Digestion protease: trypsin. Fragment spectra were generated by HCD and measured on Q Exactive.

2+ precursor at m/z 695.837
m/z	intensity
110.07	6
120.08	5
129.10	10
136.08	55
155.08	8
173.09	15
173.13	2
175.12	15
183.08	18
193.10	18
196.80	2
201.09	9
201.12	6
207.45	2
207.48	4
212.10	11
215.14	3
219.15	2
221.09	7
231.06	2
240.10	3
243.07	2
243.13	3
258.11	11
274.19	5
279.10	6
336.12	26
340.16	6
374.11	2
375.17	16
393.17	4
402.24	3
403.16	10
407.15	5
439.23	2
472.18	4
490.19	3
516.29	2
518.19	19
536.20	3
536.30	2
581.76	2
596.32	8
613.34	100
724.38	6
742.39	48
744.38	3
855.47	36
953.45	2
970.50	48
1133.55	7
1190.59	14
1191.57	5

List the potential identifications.
EAGYDIEPNQVR (near certain)

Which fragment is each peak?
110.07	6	?
120.08	5	?
129.10	10	?
136.08	55	imm Y
155.08	8	?
173.09	15	a2
173.13	2	?
175.12	15	y1
183.08	18	b2-H2O
193.10	18	internal-GY-CO
196.80	2	?
201.09	9	b2
201.12	6	?
207.45	2	?
207.48	4	?
212.10	11	internal-PN
215.14	3	internal-IE-CO
219.15	2	?
221.09	7	internal-GY
231.06	2	?
240.10	3	b3-H2O
243.07	2	?
243.13	3	internal-IE
258.11	11	b3
274.19	5	y2
279.10	6	internal-YD
336.12	26	internal-GYD
340.16	6	internal-PNQ
374.11	2	?
375.17	16	?
393.17	4	?
402.24	3	y3
403.16	10	b4-H2O
407.15	5	internal-AGYD
439.23	2	internal-PNQV
472.18	4	?
490.19	3	?
516.29	2	y4
518.19	19	b5-H2O
536.20	3	b5
536.30	2	?
581.76	2	?
596.32	8	y5-NH3
613.34	100	y5
724.38	6	y6-H2O
742.39	48	y6
744.38	3	?
855.47	36	y7
953.45	2	y8-NH3
970.50	48	y8
1133.55	7	y9
1190.59	14	y10
1191.57	5	?

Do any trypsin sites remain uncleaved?
None.